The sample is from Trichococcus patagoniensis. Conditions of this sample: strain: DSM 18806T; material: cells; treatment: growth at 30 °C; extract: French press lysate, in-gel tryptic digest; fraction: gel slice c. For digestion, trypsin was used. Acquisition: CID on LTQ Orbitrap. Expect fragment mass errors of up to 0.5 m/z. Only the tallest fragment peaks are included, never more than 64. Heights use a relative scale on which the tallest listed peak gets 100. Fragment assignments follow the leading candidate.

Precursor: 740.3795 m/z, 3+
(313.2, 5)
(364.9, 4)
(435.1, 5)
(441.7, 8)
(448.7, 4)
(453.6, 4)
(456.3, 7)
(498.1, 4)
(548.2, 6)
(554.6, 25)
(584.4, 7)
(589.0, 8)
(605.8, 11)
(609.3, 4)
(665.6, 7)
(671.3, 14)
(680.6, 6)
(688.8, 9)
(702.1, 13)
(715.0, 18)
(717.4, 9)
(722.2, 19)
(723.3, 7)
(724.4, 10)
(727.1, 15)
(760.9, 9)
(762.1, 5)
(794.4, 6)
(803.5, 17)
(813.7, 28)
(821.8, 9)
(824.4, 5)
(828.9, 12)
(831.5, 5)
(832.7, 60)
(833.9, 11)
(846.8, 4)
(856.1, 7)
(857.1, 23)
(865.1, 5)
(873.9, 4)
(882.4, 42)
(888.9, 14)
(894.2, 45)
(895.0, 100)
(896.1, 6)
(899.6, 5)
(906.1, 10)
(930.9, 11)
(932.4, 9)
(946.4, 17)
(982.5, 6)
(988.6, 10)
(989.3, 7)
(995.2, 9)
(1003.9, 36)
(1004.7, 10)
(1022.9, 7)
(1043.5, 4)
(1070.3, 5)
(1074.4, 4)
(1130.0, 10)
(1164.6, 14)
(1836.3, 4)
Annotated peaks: [(688.8, "y12^2"), (760.9, "y14^2"), (832.7, "y16^2"), (882.4, "y17^2"), (1003.9, "y19^2"), (456.3, "b4"), (717.4, "y6-NH3"), (995.2, "y19-H2O^2"), (448.7, "b10-H2O^2"), (584.4, "a6"), (671.3, "a7"), (946.4, "b18^2 or y18^2")]
Candidate: VIDQVGSGSAANWSLKNYGPR
ID confidence: 90%
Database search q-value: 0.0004
Protein's organism: Trichococcus patagoniensis
Order not fixed by the main ion series: V1-I2, D3-Q4, G6-S7, G8-S9, A10-R21